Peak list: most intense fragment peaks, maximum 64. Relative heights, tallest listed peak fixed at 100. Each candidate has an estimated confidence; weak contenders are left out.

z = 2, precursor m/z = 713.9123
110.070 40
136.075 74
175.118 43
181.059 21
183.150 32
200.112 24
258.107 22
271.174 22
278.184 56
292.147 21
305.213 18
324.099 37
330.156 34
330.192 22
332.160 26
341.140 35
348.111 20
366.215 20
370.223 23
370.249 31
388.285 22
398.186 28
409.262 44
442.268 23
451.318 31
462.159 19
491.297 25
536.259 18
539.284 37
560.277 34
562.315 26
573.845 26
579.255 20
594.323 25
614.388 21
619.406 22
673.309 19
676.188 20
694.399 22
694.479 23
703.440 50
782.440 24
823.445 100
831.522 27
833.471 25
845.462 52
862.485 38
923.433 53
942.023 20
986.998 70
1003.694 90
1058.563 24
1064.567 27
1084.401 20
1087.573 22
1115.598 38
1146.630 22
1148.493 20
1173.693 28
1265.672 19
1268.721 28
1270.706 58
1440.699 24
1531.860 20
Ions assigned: 175.12 y1 +R | 823.45 y6 | 491.30 b1 +[TMTpro]-W | 703.44 b3 +LV | 271.17 y2-NH3 | 845.46 b4-H2O | 136.08 imm Y | 305.21 cleaved tag
Leading candidate: [TMTpro]-WLVC[Carbamidomethyl]YLLR
Probability: 95%
Calculated mass: 1425.8127 Da
Precursor error: -1.9 ppm
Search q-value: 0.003
Protein: Peroxisomal acyl-coenzyme A oxidase 3 (ACOX3, O15254)
Neutral mass: 1425.810 Da
Order not shown by the fragments: C4-L7

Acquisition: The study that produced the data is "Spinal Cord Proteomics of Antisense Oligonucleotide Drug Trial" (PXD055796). The sample was prepared from Homo sapiens. Conditions of this sample: run type: fraction series; material: spinal cord tissue; extract: high-pH reversed-phase peptide fraction; fraction: 57. The protein sample was treated with trypsin for digestion. For these measurements the instrument was Orbitrap Astral and fragmentation was done by HCD.